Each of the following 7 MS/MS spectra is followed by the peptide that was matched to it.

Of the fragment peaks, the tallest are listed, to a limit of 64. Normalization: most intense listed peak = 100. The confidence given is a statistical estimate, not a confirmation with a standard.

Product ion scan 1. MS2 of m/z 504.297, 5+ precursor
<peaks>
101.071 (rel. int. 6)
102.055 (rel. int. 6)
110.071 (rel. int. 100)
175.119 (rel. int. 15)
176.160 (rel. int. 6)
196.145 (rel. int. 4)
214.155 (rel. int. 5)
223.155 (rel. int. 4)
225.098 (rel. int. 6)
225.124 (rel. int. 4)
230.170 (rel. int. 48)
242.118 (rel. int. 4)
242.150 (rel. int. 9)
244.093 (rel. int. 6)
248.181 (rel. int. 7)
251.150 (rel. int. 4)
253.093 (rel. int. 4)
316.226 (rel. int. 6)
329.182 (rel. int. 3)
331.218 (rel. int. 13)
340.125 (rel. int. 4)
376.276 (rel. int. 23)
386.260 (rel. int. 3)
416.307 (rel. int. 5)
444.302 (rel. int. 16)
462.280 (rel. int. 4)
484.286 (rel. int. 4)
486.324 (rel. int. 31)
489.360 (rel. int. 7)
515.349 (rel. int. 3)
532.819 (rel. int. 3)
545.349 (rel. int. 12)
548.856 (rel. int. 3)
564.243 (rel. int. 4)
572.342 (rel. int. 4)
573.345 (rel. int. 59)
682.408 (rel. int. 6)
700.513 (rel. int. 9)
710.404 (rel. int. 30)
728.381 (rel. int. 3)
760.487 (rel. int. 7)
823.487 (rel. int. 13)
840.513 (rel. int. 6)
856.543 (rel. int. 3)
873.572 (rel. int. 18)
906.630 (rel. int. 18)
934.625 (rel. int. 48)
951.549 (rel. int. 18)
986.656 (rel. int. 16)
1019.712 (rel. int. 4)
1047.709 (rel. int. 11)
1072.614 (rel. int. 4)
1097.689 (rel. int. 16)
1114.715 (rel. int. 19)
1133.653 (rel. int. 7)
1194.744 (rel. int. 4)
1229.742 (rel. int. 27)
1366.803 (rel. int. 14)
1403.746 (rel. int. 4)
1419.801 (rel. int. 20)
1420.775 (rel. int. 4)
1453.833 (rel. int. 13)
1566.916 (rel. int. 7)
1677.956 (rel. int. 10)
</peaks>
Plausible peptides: {"[TMT6plex]-TLEHLQLSHDQLLEVK[TMT6plex]R": "confident"}
Peaks accounted for:
y1: 175.119
y3 2+: 316.226
y4: 760.487
y5: 873.572
y6: 986.656
y7: 1114.715
y8: 1229.742
y9: 1366.803
y10: 1453.833
y11: 1566.916
b1: 331.218
b2: 444.302
b3: 573.345
b4: 710.404
b5: 823.487
b6: 951.549
b7 2+: 532.819
b10: 1403.746
y2-NH3: 515.349
y5-NH3: 856.543
y7-NH3: 1097.689
y7-H2O 2+: 548.856
y12-NH3: 1677.956
b8-H2O: 1133.653
a2: 416.307
a3: 545.349
a4: 682.408
internal LQ-CO: 214.155
internal HL-CO: 223.155
internal SH: 225.098
internal LQ: 242.150
internal DQ: 244.093
internal HL: 251.150
internal HD: 253.093
internal QLS: 329.182
internal SHD: 340.125
Imm-Q: 101.071
Imm-E: 102.055
Imm-H: 110.071
whole tag: 230.170

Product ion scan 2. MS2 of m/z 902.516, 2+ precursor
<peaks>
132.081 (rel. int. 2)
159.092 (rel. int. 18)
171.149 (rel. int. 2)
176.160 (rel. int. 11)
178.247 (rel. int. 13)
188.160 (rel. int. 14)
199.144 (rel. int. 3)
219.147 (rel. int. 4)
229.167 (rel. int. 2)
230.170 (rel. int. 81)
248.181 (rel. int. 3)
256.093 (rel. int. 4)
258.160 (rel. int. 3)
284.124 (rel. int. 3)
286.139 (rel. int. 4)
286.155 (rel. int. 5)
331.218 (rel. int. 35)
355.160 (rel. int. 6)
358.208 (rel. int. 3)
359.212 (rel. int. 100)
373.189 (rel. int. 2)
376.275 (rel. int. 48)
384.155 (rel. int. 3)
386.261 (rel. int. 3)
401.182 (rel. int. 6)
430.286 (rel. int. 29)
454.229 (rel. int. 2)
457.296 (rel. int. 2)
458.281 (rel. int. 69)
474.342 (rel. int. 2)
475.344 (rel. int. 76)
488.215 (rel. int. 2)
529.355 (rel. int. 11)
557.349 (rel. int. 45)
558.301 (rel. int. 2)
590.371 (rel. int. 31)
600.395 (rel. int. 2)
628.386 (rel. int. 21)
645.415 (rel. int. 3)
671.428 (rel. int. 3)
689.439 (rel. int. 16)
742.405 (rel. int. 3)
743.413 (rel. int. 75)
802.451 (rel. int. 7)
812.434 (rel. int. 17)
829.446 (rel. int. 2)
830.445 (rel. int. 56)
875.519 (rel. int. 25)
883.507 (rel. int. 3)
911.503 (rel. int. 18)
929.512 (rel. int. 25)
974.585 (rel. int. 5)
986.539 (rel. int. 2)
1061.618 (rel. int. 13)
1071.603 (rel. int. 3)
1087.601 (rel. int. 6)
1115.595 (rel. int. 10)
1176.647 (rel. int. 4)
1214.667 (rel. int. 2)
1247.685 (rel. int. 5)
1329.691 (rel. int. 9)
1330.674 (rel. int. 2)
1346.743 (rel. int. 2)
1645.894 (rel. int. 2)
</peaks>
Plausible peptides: {"[TMT6plex]-EVVADSVWVDVK[TMT6plex]": "confident"}
Peaks accounted for:
y1: 376.275
y2: 475.344
y3: 590.371
y4: 689.439
y5: 875.519
y6: 974.585
y7: 1061.618
y8: 1176.647
y9: 1247.685
y10: 1346.743
b1: 359.212
b2: 458.281
b3: 557.349
b4: 628.386
b5: 743.413
b6: 830.445
b7: 929.512
b8: 1115.595
b9: 1214.667
b10: 1329.691
y4-H2O: 671.428
b6-H2O: 812.434
b7-H2O: 911.503
a1: 331.218
a2: 430.286
a3: 529.355
a4: 600.395
a6: 802.451
a8: 1087.601
internal VV-CO: 171.149
internal VV: 199.144
internal VW-CO: 258.160
internal VAD: 286.139
internal VW: 286.155
internal SVW: 373.189
internal WVD: 401.182
internal DSVW: 488.215
Imm-W: 159.092
whole tag: 230.170

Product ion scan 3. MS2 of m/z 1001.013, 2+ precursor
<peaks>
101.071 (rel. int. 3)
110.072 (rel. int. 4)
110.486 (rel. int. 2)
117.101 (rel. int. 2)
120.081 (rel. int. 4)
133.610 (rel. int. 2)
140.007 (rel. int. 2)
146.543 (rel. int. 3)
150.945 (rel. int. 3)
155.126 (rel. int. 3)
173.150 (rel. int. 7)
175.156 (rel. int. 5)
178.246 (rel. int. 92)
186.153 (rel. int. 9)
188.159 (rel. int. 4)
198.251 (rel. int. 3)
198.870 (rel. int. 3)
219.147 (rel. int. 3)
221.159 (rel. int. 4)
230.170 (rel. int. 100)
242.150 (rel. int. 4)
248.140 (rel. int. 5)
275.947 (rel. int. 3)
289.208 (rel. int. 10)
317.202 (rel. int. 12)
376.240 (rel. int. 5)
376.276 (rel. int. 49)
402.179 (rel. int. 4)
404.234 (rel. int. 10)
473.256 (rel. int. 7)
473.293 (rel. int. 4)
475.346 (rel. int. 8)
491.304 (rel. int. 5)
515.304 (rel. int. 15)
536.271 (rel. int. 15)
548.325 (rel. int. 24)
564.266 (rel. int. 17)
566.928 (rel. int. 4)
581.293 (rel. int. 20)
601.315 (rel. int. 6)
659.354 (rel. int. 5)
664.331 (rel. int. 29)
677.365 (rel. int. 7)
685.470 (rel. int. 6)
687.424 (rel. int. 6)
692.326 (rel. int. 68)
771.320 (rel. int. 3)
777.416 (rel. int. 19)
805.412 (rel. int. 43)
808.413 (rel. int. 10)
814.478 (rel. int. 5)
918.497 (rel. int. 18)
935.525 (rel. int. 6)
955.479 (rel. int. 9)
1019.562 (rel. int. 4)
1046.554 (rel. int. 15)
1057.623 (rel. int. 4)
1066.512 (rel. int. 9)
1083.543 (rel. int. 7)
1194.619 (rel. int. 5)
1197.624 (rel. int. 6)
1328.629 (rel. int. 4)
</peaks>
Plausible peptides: {"[TMT6plex]-SSC[Carbamidomethyl]QIIQFMEGDK[TMT6plex]": "confident"}
Peaks accounted for:
y1: 376.276
y2: 491.304
y3: 548.325
y4: 677.365
y5: 808.413
y6: 955.479
y7: 1083.543
b1: 317.202
b2: 404.234
b3: 564.266
b4: 692.326
b5: 805.412
b6: 918.497
b7: 1046.554
y2-H2O: 473.293
y4-H2O: 659.354
y7-NH3: 1066.512
a1: 289.208
a2: 376.240
a3: 536.271
a4: 664.331
a5: 777.416
internal QI: 242.150
internal C[Carbamidomethyl]QI: 402.179
Imm-Q: 101.071
Imm-F: 120.081
whole tag: 230.170

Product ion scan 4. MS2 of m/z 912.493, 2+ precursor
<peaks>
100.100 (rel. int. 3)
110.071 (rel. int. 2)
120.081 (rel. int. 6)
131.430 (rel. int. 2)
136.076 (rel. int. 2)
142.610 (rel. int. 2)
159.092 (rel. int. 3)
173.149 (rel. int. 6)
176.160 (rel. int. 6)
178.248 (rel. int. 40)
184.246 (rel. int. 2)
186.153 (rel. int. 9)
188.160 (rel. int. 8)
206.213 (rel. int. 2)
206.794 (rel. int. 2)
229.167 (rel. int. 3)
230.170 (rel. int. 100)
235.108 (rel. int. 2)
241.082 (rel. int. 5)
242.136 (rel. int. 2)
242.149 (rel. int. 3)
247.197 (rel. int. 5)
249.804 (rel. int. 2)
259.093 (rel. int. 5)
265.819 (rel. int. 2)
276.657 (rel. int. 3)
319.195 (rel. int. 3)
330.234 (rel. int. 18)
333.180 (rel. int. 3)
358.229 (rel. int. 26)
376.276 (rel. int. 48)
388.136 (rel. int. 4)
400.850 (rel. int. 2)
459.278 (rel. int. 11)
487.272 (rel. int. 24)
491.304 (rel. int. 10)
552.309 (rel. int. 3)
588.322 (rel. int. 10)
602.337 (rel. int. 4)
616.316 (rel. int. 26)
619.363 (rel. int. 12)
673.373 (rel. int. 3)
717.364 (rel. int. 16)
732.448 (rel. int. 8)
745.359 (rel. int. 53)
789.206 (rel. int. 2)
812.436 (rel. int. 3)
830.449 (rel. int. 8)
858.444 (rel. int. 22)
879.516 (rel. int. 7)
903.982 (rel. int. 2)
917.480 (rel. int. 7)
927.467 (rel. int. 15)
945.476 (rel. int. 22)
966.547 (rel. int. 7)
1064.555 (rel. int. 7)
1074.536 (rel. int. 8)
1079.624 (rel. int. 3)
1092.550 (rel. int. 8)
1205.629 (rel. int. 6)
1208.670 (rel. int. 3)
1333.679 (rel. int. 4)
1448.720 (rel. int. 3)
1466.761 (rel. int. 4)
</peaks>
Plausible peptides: {"[TMT6plex]-QEEELSFLQDK[TMT6plex]": "confident"}
Peaks accounted for:
y1: 376.276
y2: 491.304
y3: 619.363
y4: 732.448
y5: 879.516
y6: 966.547
y7: 1079.624
y8: 1208.670
y10: 1466.761
b1: 358.229
b2: 487.272
b3: 616.316
b4: 745.359
b5: 858.444
b6: 945.476
b7: 1092.550
b8: 1205.629
b9: 1333.679
b10: 1448.720
y3-NH3: 602.337
b6-H2O: 927.467
b7-H2O: 1074.536
a1: 330.234
a2: 459.278
a3: 588.322
a4: 717.364
a5: 830.449
a6: 917.480
a7: 1064.555
precursor-NH3 2+: 903.982
internal SF: 235.108
internal EE-H2O: 241.082
internal LQ: 242.149
internal EE: 259.093
internal EEE: 388.136
Imm-F: 120.081
whole tag: 230.170

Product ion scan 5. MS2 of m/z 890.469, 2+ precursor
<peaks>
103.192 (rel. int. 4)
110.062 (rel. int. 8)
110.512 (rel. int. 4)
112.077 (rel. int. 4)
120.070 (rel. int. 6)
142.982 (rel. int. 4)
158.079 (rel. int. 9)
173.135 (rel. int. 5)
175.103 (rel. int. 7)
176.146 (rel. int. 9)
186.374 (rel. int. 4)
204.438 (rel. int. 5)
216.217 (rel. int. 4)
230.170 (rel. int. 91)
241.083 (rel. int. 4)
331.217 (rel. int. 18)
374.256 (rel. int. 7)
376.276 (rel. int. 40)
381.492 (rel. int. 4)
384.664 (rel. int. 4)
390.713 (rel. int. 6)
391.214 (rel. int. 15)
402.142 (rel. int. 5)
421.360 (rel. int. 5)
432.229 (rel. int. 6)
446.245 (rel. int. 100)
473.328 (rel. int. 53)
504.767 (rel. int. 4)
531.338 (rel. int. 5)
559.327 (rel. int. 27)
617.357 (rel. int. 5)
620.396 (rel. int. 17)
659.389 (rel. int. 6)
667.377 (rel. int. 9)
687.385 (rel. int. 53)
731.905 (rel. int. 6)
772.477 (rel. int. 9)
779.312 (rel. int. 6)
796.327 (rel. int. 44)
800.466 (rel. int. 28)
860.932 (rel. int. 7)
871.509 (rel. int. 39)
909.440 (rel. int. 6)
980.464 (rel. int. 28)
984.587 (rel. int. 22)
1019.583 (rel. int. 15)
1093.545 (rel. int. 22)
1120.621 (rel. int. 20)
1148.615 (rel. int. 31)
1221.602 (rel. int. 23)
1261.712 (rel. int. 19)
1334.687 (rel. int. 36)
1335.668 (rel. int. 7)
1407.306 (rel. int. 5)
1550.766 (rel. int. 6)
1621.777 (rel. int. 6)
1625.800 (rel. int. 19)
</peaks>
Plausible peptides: {"[TMT6plex]-TDIQIALPSGC[Carbamidomethyl]YGR": "confident"}
Peaks accounted for:
y9: 980.464
y10: 1093.545
y11: 1221.602
y12: 1334.687
b1: 331.217
b2: 446.245
b3: 559.327
b4: 687.385
b5: 800.466
b6: 871.509
b7: 984.587
y7-NH3: 779.312
a3: 531.338
a4: 659.389
a5: 772.477
internal PSGC[Carbamidomethyl]: 402.142
whole tag: 230.170

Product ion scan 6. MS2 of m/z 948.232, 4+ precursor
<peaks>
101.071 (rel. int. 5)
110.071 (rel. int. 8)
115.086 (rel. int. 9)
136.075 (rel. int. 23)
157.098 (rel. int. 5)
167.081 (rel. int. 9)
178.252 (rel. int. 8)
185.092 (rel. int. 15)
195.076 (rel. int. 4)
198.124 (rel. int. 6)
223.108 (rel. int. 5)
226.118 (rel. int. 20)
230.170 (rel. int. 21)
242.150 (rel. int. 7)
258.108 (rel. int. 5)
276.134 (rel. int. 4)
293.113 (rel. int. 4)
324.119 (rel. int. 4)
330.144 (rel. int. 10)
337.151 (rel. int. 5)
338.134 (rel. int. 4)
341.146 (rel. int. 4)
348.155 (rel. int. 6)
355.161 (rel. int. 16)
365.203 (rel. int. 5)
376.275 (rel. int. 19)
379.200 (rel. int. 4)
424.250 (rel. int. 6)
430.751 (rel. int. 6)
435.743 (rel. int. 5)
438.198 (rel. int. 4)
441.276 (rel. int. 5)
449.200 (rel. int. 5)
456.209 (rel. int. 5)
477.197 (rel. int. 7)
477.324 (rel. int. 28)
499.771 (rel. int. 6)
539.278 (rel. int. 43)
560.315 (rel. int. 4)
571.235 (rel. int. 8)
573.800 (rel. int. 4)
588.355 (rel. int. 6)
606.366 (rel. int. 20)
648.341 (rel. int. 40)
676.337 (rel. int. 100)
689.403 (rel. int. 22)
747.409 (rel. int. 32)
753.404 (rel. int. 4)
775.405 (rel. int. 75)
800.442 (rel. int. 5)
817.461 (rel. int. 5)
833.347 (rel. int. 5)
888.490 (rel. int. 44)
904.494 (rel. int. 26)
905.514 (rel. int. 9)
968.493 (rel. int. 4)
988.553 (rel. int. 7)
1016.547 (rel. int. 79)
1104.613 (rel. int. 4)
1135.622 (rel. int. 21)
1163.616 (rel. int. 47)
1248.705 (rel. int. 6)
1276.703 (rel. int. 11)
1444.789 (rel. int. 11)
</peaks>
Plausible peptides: {"[TMT6plex]-GHDHVLQFLVSIPSYEPQETDSLSQM[Oxidation]ETK[TMT6plex]": "probable"}
Peaks accounted for:
y1: 376.275
y2: 477.324
y3: 606.366
y4: 753.404
y6: 968.493
b2: 424.250
b3: 539.278
b4: 676.337
b4 3+: 226.118
b5: 775.405
b6: 888.490
b7: 1016.547
b8: 1163.616
b9: 1276.703
y3-H2O: 588.355
y4-CH4SO: 689.403
y5-CH4SO: 817.461
y6-CH4SO: 904.494
y8-CH4SO: 1104.613
b5-H2O 2+: 379.200
b6-H2O 2+: 435.743
b7-H2O 2+: 499.771
b8-NH3 2+: 573.800
b11-H2O: 1444.789
a4: 648.341
a5: 747.409
a7: 988.553
a8: 1135.622
a9: 1248.705
internal PS-CO: 157.098
internal PS-H2O: 167.081
internal PS: 185.092
internal LQ: 242.150
internal QE: 258.108
internal QF: 276.134
internal YE: 293.113
internal PSY-H2O: 330.144
internal EPQ-H2O: 337.151
internal PSY: 348.155
internal EPQ: 355.161
internal PQET: 456.209
internal PSYE: 477.197
internal PQETD: 571.235
Imm-Q: 101.071
Imm-H: 110.071
Imm-Y: 136.075
whole tag: 230.170

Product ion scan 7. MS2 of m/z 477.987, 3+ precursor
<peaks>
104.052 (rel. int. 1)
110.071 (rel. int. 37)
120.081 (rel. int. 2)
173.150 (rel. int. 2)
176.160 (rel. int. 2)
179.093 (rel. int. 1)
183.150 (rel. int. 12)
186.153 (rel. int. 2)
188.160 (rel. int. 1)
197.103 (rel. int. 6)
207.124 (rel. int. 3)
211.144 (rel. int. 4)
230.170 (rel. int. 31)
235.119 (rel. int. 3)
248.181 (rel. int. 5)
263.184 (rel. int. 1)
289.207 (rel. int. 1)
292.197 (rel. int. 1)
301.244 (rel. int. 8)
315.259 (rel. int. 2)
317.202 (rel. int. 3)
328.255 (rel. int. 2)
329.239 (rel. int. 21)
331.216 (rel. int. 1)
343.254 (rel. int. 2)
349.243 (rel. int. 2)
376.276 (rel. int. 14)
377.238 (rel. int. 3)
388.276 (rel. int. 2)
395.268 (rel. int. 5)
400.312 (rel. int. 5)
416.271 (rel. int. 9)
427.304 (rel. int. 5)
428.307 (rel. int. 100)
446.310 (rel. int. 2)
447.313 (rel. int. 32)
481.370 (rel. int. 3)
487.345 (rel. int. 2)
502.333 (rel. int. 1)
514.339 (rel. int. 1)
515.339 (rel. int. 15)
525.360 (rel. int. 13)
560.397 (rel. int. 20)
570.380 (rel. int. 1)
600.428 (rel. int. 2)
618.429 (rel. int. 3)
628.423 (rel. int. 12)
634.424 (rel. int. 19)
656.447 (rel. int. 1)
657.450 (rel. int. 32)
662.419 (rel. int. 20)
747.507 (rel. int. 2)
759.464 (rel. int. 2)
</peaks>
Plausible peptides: {"[TMT6plex]-VVPHLPLAK[TMT6plex]": "confident"}
Peaks accounted for:
y1: 376.276
y2: 447.313
y3: 560.397
y4: 657.450
b1: 329.239
b2: 428.307
b3: 525.360
b4: 662.419
a1: 301.244
a2: 400.312
a4: 634.424
internal LP-CO: 183.150
internal PH-CO: 207.124
internal LP: 211.144
internal PH: 235.119
internal LPLA: 395.268
Imm-H: 110.071
whole tag: 230.170

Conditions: The sample was sourced from Homo sapiens. Secretomes dried, processed by SP3, digested with trypsin/LysC, TMT-labelled, pooled, high-pH reversed-phase fractionated into 8 fractions; nanoLC C18 50 cm, DDA on Q Exactive Plus or Orbitrap Fusion Lumos. The protease used was trypsin.